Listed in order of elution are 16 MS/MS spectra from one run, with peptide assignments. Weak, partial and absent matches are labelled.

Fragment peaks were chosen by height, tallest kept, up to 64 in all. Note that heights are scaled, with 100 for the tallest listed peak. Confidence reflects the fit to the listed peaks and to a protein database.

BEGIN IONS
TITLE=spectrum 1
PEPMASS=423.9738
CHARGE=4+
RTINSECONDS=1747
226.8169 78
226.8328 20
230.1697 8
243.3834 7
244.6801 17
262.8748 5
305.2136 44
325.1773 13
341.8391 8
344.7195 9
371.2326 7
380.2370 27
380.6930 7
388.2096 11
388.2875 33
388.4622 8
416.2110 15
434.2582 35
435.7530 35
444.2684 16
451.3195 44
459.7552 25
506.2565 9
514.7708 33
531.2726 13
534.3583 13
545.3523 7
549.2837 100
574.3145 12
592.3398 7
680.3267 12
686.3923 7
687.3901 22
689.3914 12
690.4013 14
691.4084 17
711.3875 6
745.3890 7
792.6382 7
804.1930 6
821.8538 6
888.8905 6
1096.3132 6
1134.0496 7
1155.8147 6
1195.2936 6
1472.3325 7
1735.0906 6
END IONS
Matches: no confident match

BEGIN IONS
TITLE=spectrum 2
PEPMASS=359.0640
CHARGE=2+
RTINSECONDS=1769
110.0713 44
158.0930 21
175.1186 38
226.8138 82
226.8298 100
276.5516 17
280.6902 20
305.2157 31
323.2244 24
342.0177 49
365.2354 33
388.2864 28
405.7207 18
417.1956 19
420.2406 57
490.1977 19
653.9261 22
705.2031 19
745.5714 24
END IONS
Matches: no confident match

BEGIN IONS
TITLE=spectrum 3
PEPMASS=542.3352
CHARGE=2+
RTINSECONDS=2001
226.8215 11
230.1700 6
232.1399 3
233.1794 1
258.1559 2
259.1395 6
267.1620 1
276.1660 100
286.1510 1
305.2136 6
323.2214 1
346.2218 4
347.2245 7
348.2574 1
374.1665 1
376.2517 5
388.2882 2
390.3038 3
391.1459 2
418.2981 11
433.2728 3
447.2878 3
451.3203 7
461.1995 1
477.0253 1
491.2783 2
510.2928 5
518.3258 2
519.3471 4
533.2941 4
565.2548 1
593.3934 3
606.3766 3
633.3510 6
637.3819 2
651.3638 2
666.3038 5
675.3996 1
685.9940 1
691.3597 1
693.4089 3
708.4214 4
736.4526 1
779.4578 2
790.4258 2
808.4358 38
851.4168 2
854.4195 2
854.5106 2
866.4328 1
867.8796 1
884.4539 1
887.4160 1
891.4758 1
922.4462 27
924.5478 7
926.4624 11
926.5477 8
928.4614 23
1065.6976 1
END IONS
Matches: none found
Several fragments fit a peptide of similar m/z: [TMTpro]-LTSSDTR (2+, m/z 542.30): y2 276.1660, b2 519.3471, y5 565.2548, b3 606.3766, y6 666.3038, b4 693.4089, b5 808.4358

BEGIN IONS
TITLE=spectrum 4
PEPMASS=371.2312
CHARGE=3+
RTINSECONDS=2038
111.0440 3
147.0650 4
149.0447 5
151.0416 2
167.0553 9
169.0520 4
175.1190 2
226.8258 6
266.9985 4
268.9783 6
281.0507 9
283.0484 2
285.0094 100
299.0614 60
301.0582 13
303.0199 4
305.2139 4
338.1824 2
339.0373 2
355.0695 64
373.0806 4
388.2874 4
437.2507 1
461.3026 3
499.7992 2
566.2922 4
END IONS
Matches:
#1 [TMTpro]-VLSAVYR | 40%
Assigned peaks:
y1	175.1190
y2	338.1824
y3	437.2507
tag ion	305.2139

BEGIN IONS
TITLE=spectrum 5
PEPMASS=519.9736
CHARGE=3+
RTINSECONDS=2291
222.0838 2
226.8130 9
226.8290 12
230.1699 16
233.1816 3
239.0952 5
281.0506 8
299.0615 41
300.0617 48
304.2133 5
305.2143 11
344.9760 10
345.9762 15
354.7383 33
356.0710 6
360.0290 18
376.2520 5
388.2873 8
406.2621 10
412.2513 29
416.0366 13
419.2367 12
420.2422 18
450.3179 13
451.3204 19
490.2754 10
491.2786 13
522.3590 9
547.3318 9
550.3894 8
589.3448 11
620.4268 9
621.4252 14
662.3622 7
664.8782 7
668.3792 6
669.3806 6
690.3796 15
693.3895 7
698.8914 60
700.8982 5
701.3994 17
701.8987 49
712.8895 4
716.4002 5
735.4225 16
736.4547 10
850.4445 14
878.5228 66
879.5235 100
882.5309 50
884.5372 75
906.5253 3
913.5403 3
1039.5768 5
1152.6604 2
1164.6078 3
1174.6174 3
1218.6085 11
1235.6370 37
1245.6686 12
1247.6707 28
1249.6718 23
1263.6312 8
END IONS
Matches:
#1 [TMTpro]-TITDDTK[TMTpro]R | 90%
Chemical formula: C54[13C]14H118N14[15N]4O22; Monoisotopic mass: 1556.9019 Da; Backbone bonds with an ion: 5 of 7; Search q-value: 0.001; Source protein: Uncharacterized protein (Bd0382, Q6MQS8); Order not shown by the fragments: T3-D4, K7-R8
Assigned peaks:
y2^2+	304.2133
y3^2+	354.7383
y4^2+	412.2513
y6	1039.5768
y7	1152.6604
b1	406.2621
b4	735.4225
b5	850.4445
tag ion	305.2143

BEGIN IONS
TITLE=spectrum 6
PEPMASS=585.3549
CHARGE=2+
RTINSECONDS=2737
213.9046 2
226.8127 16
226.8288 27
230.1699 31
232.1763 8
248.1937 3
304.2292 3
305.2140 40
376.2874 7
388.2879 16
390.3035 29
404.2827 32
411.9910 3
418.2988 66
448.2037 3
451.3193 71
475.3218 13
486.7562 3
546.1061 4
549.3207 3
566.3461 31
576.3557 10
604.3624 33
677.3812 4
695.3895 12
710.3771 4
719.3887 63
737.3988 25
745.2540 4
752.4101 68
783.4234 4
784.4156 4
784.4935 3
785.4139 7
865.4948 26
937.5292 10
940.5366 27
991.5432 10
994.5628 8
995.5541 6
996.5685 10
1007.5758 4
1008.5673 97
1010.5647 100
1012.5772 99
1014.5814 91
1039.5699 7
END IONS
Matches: not identified

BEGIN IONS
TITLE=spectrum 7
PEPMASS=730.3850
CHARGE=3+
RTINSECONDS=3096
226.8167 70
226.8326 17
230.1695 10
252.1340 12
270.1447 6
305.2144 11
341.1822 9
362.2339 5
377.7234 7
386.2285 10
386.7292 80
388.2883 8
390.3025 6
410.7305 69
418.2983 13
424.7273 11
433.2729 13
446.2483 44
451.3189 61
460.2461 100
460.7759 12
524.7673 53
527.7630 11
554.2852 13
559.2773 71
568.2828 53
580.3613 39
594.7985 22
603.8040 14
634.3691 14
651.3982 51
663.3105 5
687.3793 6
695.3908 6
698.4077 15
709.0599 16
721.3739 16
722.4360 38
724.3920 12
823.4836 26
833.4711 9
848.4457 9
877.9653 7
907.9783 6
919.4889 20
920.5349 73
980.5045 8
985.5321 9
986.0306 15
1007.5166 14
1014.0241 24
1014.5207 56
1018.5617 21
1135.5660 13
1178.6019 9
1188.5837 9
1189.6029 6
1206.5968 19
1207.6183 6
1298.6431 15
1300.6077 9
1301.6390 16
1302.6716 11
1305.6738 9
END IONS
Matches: unassigned

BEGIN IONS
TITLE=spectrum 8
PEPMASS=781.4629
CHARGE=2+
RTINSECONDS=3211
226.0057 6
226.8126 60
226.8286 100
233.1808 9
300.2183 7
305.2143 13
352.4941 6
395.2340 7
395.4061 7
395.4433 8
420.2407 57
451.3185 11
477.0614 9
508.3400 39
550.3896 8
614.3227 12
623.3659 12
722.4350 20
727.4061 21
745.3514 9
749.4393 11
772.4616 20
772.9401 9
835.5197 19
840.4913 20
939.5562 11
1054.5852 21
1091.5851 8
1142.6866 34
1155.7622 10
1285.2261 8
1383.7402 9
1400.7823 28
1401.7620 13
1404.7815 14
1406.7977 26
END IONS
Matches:
#1 [TMTpro]-DIGHVLDGK[TMTpro] | 30%
#2 [TMTpro]-DIGVHLDGK[TMTpro] | 25%
These differ by one swap of neighbours.
Assigned peaks under the best match:
y1	451.3185
y2	508.3400
y3	623.3659
y5	835.5197
y8	1142.6866
b1	420.2407
b4	727.4061
b6	939.5562
b7	1054.5852
precursor-H2O^2+	772.4616
tag ion	305.2143

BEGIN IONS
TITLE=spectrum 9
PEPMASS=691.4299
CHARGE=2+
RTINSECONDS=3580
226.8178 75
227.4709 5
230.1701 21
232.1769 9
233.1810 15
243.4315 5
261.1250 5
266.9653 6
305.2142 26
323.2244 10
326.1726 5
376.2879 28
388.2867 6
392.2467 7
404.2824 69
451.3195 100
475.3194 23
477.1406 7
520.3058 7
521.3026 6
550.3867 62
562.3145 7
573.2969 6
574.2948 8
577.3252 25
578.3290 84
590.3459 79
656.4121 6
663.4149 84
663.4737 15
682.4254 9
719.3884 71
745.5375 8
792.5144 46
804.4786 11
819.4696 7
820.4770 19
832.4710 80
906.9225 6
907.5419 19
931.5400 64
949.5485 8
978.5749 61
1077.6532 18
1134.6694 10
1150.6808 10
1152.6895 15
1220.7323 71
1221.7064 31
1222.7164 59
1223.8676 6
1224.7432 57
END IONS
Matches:
#1 [TMTpro]-VADEIVK[TMTpro] | 95%
Chemical formula: C50[13C]14H110N10[15N]4O18; Monoisotopic mass: 1380.8474 Da; Backbone bonds with an ion: 6 of 6; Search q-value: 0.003; Source protein: Transcriptional regulator (Bd1706, Q6MMD0); Order not shown by the fragments: none
Assigned peaks:
y1	451.3195
y2	550.3867
y3	663.4737
y4	792.5144
y5	907.5419
y6	978.5749
b1	404.2824
b2	475.3194
b3	590.3459
b4	719.3884
b5	832.4710
b6	931.5400
a1	376.2879
a5	804.4786
precursor-H2O^2+	682.4254
tag ion	305.2142

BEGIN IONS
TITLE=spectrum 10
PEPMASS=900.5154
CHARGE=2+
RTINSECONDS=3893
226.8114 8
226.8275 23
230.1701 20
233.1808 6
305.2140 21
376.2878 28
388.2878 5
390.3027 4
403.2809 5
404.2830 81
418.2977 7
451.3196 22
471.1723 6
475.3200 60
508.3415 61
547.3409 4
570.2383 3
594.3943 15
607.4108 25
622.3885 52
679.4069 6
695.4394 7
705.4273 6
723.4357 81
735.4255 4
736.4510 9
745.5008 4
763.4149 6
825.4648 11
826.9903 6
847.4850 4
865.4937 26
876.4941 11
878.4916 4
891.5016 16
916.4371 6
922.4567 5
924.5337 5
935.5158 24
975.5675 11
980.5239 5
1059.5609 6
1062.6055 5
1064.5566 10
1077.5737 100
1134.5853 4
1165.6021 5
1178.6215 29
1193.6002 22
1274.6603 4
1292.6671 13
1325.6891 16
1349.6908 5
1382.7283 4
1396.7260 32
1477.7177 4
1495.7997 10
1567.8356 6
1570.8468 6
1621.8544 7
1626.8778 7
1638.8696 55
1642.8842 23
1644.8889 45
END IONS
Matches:
#1 [TMTpro]-IESELVSSK[TMTpro]AE | 90%
Chemical formula: C66[13C]14H136N14[15N]4O27; Monoisotopic mass: 1799.0173 Da; Backbone bonds with an ion: 7 of 10; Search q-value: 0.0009; Source protein: Large ribosomal subunit protein bL19 (rplS, Q6ML99); Order not shown by the fragments: S3-E4, S8-A10
Assigned peaks:
y5	825.4648
y6	924.5337
y10	1382.7283
b1	418.2977
b2	547.3409
b4	763.4149
b5	876.4941
b6	975.5675
b7	1062.6055
b10^2+	826.9903
a1	390.3027
a4	735.4255
precursor-H2O^2+	891.5016
tag ion	305.2140
Probable co-eluting peptide: [TMTpro]-VAFTPDEEVGK[TMTpro] (2+, m/z 900.51): y1 451.3196, b2 475.3200, y2 508.3415, y3 607.4108, b3 622.3885, b4 723.4357, y4 736.4510, y5 865.4937, b6 935.5158, y6 980.5239, b7 1064.5566, y7 1077.5737, y8 1178.6215, b8 1193.6002, b9 1292.6671, y9 1325.6891, b10 1349.6908, y10 1396.7260

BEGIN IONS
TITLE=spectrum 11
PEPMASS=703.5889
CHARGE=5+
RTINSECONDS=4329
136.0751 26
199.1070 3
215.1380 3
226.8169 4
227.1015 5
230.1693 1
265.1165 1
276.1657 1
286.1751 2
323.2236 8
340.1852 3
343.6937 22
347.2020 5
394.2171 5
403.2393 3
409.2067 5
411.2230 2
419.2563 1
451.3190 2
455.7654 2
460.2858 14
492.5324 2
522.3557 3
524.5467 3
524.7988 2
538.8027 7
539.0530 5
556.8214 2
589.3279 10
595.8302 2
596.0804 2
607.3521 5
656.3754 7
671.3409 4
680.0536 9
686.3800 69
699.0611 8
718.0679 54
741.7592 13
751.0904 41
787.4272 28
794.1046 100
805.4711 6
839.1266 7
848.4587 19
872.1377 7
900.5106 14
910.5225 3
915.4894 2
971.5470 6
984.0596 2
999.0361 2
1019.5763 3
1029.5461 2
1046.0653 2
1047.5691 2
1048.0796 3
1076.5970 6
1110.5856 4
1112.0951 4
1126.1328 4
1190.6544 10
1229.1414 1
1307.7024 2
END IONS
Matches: not identified

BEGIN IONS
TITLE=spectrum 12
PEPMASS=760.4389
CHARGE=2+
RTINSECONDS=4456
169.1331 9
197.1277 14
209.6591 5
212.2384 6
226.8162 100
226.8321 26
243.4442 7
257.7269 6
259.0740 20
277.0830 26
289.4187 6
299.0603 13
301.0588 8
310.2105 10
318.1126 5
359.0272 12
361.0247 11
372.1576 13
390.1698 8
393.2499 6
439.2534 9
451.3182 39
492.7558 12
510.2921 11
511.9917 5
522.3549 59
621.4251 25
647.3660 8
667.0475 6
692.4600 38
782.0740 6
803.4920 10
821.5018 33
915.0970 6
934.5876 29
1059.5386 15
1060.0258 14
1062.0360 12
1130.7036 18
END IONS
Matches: no reliable match

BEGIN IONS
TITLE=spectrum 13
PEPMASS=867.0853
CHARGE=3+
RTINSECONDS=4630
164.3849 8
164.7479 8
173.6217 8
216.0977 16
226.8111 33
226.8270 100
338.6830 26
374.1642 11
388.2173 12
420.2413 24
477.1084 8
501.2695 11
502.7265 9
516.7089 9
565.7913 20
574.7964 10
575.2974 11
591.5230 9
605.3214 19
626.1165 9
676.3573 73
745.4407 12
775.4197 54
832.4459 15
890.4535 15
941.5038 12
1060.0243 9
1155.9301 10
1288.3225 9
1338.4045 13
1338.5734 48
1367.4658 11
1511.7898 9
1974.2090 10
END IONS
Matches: no confident match

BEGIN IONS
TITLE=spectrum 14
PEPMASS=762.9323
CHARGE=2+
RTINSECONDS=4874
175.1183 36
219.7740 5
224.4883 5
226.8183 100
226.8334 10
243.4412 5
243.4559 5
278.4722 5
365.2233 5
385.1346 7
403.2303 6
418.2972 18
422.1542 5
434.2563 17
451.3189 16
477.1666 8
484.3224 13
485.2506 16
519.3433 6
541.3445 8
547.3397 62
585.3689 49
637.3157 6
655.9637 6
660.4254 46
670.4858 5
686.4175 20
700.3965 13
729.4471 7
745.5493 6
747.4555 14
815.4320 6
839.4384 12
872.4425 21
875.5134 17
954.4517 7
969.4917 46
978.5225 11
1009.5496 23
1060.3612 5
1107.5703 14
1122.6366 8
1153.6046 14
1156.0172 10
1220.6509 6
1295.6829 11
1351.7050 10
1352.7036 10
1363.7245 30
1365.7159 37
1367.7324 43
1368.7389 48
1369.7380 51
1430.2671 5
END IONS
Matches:
#1 [TMTpro]-LEYELGIIDR | 99%
Chemical formula: C63[13C]7H114N14[15N]2O21; Monoisotopic mass: 1523.8520 Da; Backbone bonds with an ion: 6 of 9; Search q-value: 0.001; Source protein: DNA polymerase III subunit alpha (dnaE, Q6MLD4); Order not shown by the fragments: Y3-E4, L5-G6, I8-D9
Assigned peaks:
y1	175.1183
y3	403.2303
y6	686.4175
y8	978.5225
y9	1107.5703
b1	418.2972
b2	547.3397
b4	839.4384
b6	1009.5496
b7	1122.6366
a2	519.3433
int(EYE)	422.1542

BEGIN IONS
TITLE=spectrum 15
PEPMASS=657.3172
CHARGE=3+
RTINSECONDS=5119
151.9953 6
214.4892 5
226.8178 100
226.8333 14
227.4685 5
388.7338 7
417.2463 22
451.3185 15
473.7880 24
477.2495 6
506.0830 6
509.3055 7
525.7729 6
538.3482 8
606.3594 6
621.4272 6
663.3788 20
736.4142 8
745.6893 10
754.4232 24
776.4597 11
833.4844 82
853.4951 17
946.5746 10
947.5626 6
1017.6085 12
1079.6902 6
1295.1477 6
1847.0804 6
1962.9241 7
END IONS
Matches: no reliable match

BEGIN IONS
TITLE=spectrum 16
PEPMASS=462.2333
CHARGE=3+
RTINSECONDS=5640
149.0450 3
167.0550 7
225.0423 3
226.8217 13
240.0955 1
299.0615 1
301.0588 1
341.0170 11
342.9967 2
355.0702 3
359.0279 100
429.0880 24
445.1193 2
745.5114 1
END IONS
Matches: no confident match

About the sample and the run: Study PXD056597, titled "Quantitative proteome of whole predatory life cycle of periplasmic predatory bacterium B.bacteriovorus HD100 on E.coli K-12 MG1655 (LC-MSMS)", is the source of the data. The analysed material came from Bdellovibrio bacteriovorus HD100. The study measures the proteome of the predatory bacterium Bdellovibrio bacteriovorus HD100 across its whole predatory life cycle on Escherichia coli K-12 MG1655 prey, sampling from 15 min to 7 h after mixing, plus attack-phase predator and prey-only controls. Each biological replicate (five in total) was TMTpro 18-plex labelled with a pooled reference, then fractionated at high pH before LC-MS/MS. The sample: strain: HD100 and K-12 MG1655; material: cell pellet; genotype: wild type; medium: Ca/HEPES buffer. The protein sample was treated with trypsin for digestion. Instrument for these spectra: Orbitrap Fusion Lumos.